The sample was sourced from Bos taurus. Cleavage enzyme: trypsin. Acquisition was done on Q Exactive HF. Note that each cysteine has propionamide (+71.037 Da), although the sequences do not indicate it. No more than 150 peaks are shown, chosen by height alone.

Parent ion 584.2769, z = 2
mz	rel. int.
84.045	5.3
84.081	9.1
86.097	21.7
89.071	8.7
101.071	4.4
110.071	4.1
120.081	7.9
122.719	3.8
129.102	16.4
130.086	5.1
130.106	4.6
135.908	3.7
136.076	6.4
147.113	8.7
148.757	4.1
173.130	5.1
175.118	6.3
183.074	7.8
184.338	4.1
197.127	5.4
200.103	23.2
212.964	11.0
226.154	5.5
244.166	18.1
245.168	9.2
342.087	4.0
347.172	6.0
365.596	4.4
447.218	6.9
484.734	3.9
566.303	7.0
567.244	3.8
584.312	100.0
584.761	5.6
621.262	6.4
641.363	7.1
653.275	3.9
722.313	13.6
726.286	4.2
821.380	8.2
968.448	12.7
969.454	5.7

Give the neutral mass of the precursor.
1166.539 Da, i.e. (m/z − 1.00728) × 2.

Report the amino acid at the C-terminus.
Lysine, symbol K.

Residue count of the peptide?
It has 10 residues.

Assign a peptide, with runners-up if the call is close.
1. AQFVTCGQDK: 0.99

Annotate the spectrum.
200.103 b2, 129.102 y1-H2O, 722.313 y6, 968.448 y8, 84.081 immonium K-NH3, 147.113 y1, 821.380 y7, 120.081 immonium F, 183.074 b2-NH3, 447.218 y4, 621.262 y5, 347.172 b3, 969.454 y8 isotope, 84.045 immonium Q-NH3, 130.086 y1-NH3, 130.106 y1-H2O isotope, 101.071 immonium Q, 484.734 y8 2+

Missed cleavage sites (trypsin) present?
No missed sites.

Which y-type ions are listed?
y1, y4, y5, y6, y7 and y8.

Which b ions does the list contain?
b2 and b3.

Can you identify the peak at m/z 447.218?
The ion y4 accounts for m/z 447.218: the last 4 residues (GQDK), charge 1+.